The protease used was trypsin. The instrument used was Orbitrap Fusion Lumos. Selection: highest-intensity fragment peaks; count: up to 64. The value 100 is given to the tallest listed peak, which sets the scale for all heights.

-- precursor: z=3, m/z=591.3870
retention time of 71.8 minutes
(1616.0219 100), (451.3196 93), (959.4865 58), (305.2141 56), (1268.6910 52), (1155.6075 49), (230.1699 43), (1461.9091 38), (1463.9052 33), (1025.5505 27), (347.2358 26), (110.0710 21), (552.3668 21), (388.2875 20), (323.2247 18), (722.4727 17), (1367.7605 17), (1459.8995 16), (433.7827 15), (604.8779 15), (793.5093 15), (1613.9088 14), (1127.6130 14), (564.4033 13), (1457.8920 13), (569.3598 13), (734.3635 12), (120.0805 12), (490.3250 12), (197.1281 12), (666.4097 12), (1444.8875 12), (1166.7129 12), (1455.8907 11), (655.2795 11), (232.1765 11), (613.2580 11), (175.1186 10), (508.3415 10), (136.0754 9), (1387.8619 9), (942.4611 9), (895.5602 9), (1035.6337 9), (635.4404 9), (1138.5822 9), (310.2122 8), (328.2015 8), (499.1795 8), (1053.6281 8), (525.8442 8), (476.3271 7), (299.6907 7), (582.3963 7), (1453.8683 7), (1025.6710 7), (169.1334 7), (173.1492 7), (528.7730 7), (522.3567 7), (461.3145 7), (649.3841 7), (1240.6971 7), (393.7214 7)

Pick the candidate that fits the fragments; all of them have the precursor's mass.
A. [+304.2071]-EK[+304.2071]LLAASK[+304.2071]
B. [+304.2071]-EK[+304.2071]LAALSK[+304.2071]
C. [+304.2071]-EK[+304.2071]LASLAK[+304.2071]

(C)
Matching the b and y ions to the spectrum gives 5 for A, 6 for B and 9 for C.

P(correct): 95%
Marked peaks: 305.2141 is intact tag | 433.7827 is b2++ | 451.3196 is y1 | 490.3250 is b3++ | 522.3567 is y2 | 525.8442 is b4++ | 569.3598 is b5++ | 635.4404 is y3 | 722.4727 is y4 | 793.5093 is y5